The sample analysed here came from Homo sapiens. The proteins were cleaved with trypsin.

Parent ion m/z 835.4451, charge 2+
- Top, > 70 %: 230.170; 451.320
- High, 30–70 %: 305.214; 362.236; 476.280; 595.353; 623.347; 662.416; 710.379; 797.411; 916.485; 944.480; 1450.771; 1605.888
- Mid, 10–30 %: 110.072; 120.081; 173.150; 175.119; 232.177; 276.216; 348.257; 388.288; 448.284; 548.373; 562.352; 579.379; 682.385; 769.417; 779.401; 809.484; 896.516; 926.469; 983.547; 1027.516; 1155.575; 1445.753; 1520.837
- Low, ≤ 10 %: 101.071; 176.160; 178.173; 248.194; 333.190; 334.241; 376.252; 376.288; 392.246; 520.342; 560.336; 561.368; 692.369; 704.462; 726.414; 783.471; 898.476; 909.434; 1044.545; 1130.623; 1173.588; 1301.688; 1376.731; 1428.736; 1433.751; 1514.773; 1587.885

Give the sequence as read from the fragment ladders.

Since the precursor at m/z 835.4451 has charge 2+, its neutral mass is 1668.876 Da.

y ladder (C-terminus first), start = water + proton (19.018):
y1 451.320: +432.302 = K(+304.21)
y2 579.379: +128.059 = Q
y3 726.414: +147.035 = M(+15.99)
Gap from the last y ion to MH+: 943.47 = an unresolved gap

b series from the N-terminal end, starting value H+ (1.007):
b1 362.236: +361.229 = G with the terminal +304.21
b2 476.280: +114.044 = N
b3 623.347: +147.067 = F
b4 710.379: +87.032 = S
b5 797.411: +87.032 = S
b6 944.480: +147.069 = F
Gap from the last b ion to MH+ - H2O: 707.39 = an unresolved gap

The matched peptide is (tmtpro)-GNFSSFM(ox)QK(tmtpro), calculated mass 1668.879 Da.

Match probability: 99%
Assignments:
immonium Q: 101.071
immonium F: 120.081
tag ion: 305.214
a1: 334.241
b1: 362.236
a2: 448.284
y1: 451.320
b2: 476.280
y2-H2O: 561.368
y2-NH3: 562.352
y2: 579.379
a3: 595.353
b3: 623.347
y3-CH4SO: 662.416
a4: 682.385
b4-H2O: 692.369
b4: 710.379
y3: 726.414
a5: 769.417
b5-H2O: 779.401
b5: 797.411
y4-CH4SO: 809.484
y5-CH4SO: 896.516
a6: 916.485
b6-H2O: 926.469
b6: 944.480
y6-CH4SO: 983.547
b7-CH4SO: 1027.516
y7-CH4SO: 1130.623
b8-CH4SO: 1155.575